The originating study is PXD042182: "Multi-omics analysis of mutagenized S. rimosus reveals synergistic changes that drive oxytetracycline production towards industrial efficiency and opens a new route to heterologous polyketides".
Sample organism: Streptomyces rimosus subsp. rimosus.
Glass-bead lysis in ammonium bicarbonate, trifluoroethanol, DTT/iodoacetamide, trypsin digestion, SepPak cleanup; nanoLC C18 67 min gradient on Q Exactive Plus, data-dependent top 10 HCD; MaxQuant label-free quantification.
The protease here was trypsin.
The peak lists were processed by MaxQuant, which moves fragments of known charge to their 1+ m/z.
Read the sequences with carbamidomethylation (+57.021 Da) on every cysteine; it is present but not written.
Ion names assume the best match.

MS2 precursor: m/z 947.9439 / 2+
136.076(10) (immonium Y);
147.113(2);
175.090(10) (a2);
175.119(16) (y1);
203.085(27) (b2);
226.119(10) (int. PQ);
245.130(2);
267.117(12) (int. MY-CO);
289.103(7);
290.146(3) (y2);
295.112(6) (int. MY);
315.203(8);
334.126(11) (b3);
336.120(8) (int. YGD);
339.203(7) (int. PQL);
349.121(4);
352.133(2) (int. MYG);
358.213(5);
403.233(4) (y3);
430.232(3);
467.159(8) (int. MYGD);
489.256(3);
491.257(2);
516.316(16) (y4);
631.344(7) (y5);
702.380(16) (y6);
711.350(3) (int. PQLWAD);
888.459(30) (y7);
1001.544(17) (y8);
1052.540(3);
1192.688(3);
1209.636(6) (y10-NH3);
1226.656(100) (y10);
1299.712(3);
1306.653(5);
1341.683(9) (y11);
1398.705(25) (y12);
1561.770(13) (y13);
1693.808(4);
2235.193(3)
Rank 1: AMMYGDPQLWADLLDR
Estimated probability: 99%
PTMs: none | Formula: C84H127N21O25S2 | Monoisotopic mass: 1893.8753 Da | Mass error: -1.1 ppm | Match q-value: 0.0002 | Taxon: Streptomyces rimosus | Neutral mass: 1893.873 Da